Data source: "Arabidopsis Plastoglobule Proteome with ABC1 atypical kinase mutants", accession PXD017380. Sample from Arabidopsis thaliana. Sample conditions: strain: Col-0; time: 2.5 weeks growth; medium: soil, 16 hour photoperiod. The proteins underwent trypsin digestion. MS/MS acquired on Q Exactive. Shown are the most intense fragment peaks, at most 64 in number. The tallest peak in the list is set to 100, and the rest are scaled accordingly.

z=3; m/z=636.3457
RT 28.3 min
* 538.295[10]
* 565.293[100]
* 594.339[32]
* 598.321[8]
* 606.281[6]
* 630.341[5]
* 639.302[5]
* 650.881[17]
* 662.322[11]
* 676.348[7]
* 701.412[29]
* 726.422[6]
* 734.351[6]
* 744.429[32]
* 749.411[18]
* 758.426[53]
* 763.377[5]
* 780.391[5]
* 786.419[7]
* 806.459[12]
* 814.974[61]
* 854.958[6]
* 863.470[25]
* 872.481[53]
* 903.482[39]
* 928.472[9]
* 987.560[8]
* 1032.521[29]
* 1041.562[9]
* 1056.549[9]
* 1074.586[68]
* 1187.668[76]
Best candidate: YDLNTIISS[Formyl]KPKDEKK (prob. 55%); alternatively YDLNTIISSK[Formyl]PKDEKK (prob. 20%); alternatively YDLNTIIS[Formyl]SKPKDEKK (prob. 15%)
Same sequence; the site is what is uncertain.
Matched peaks (first sequence): 1187.67: y10 | 1074.59: y9 | 814.97: y14^2 | 872.48: y15^2 | 758.43: y13^2 | 744.43: y6 | 594.34: y10^2 | 701.41: y12^2 | 863.47: y15-H2O^2 | 650.88: y11^2 | 806.46: y14-NH3^2 | 987.56: y8 | 598.32: int. PKDEK | 726.42: y6-H2O | 630.34: prec-H2O^3